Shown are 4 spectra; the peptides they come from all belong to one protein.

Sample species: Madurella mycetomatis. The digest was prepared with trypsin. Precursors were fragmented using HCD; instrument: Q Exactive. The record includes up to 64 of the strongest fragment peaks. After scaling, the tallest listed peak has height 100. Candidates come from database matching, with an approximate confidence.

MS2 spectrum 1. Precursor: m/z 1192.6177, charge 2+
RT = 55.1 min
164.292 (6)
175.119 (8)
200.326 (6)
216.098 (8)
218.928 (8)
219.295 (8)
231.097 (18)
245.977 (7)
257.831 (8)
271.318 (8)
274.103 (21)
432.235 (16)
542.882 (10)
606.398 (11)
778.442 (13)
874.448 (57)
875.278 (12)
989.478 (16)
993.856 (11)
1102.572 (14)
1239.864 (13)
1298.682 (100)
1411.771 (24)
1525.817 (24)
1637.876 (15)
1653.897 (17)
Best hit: TETGDVKQNLPVIDQSNLWAR - 0.99
Peak labels: y1 at 175.12 | QS internal at 216.10 | b2 at 231.10 | TGD internal at 274.10 | y3 at 432.24 | y7 at 874.45 | y8 at 989.48 | y9 at 1102.57 | y11 at 1298.68 | y12 at 1411.77 | y13 at 1525.82

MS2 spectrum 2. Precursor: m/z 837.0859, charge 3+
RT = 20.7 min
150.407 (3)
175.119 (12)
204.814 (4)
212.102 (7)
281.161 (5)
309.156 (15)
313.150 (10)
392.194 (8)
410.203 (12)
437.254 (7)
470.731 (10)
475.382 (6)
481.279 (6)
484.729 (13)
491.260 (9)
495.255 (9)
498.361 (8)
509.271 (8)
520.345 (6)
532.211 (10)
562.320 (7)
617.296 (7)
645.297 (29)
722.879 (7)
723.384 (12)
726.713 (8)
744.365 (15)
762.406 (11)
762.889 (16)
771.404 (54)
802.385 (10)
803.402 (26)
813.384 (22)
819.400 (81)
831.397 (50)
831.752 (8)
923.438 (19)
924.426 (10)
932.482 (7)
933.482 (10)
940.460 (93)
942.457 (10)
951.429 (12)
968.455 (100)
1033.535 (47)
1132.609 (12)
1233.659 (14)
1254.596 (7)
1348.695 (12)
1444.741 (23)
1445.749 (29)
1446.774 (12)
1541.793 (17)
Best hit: RANSSEVSHPPNTVTIPC[+57.0215]HHIR - 0.99
Peak labels: y1 at 175.12 | PN internal at 212.10 | PPN internal at 309.16 | PNT internal at 313.15 | y6++ at 410.20 | b9++ at 484.73 | PPNTV internal at 509.27 | PC[+57.0215]HH internal at 532.21 | y4 at 562.32 | a6 at 617.30 | b6 at 645.30 | y12++ at 722.88 | y12++ isotope at 723.38 | b7 at 744.37 | y13-H2O++ at 762.41 | y13-NH3++ at 762.89 | y13++ at 771.40 | y6-NH3 at 802.39 | a8 at 803.40 | b8-H2O at 813.38 | y6 at 819.40 | b8 at 831.40 | y7 at 932.48 | a9 at 940.46 | b9-NH3 at 951.43 | b9 at 968.46 | y8 at 1033.54 | y9 at 1132.61 | y10 at 1233.66 | y12 at 1444.74 | y12 isotope at 1445.75 | y13 at 1541.79

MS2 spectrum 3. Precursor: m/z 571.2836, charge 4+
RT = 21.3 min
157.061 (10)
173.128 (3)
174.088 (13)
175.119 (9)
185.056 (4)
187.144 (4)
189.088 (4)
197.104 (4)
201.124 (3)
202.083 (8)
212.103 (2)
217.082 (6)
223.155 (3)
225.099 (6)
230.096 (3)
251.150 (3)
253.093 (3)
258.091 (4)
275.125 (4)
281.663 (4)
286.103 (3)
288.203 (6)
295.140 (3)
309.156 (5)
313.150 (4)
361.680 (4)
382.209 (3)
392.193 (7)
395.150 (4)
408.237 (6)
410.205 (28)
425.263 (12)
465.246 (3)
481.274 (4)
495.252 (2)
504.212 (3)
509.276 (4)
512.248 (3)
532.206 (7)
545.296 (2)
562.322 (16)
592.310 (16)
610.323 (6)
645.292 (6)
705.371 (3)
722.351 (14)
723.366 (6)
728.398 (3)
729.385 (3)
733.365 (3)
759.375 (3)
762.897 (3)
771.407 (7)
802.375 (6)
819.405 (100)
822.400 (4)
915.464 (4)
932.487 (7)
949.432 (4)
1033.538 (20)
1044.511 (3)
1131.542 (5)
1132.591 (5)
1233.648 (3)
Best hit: NSSEVSHPPNTVTIPC[+57.0215]HHIR - 0.99
Peak labels: TV-CO internal at 173.13 | a2 at 174.09 | y1 at 175.12 | b2-NH3 at 185.06 | SE-CO internal at 189.09 | SH-CO internal at 197.10 | TV internal at 201.12 | b2 at 202.08 | PN internal at 212.10 | SE internal at 217.08 | HI-CO internal at 223.16 | SH internal at 225.10 | PC[+57.0215]-CO internal at 230.10 | HI internal at 251.15 | PC[+57.0215] internal at 258.09 | HH internal at 275.13 | y4++ at 281.66 | y2 at 288.20 | PNT-H2O internal at 295.14 | PPN internal at 309.16 | PNT internal at 313.15 | y5++ at 361.68 | PC[+57.0215]H internal at 395.15 | y3-NH3 at 408.24 | y6++ at 410.21 | y3 at 425.26 | PPNTV internal at 509.28 | PC[+57.0215]HH internal at 532.21 | y4-NH3 at 545.30 | y4 at 562.32 | PPNTVT internal at 610.32 | PC[+57.0215]HHI internal at 645.29 | y5 at 722.35 | y19+++ at 723.37 | y13-NH3++ at 762.90 | y13++ at 771.41 | y6-NH3 at 802.38 | y6 at 819.41 | y7-NH3 at 915.46 | y7 at 932.49 | y8 at 1033.54 | y10 at 1233.65

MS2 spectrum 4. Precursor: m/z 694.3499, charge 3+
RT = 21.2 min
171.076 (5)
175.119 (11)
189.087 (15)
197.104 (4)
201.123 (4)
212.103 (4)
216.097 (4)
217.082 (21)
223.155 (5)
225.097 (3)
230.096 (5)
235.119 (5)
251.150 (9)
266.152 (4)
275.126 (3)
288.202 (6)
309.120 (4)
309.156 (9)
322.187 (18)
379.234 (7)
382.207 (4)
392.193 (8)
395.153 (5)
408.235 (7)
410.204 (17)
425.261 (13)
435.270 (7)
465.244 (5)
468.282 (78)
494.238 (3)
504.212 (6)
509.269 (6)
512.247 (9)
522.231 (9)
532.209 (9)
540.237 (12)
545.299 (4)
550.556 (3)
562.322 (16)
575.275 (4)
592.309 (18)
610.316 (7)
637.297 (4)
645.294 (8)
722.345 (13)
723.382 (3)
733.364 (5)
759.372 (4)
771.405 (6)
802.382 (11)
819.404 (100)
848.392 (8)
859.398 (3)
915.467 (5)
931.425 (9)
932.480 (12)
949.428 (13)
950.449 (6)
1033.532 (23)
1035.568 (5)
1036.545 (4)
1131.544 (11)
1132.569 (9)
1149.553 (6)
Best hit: SEVSHPPNTVTIPC[+57.0215]HHIR - 0.99
Peak labels: y1 at 175.12 | a2 at 189.09 | SH-CO internal at 197.10 | TV internal at 201.12 | PN internal at 212.10 | NT internal at 216.10 | b2 at 217.08 | HI-CO internal at 223.16 | SH internal at 225.10 | HP internal at 235.12 | HI internal at 251.15 | HH internal at 275.13 | y2 at 288.20 | PPN internal at 309.16 | y3-NH3 at 408.24 | y6++ at 410.20 | y3 at 425.26 | PPNTV internal at 509.27 | a5 at 512.25 | b5-H2O at 522.23 | PC[+57.0215]HH internal at 532.21 | b5 at 540.24 | y4-NH3 at 545.30 | y4 at 562.32 | b11++ at 575.28 | PPNTVT internal at 610.32 | b6 at 637.30 | PC[+57.0215]HHI internal at 645.29 | y5 at 722.35 | y13++ at 771.41 | y6-NH3 at 802.38 | y6 at 819.40 | b8 at 848.39 | y7-NH3 at 915.47 | b9-H2O at 931.43 | y7 at 932.48 | b9 at 949.43 | y8 at 1033.53 | b11-H2O at 1131.54 | b11 at 1149.55

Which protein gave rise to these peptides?
Woronin body major protein (MMYC01_210420, A0A175VPL2).

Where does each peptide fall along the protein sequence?
RANSSEVSHPPNTVTIPCHHIR (237-258), NSSEVSHPPNTVTIPCHHIR (239-258), SEVSHPPNTVTIPCHHIR (241-258), TETGDVKQNLPVIDQSNLWAR (337-357).

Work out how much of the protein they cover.
11%, that is 43 of 393 residues.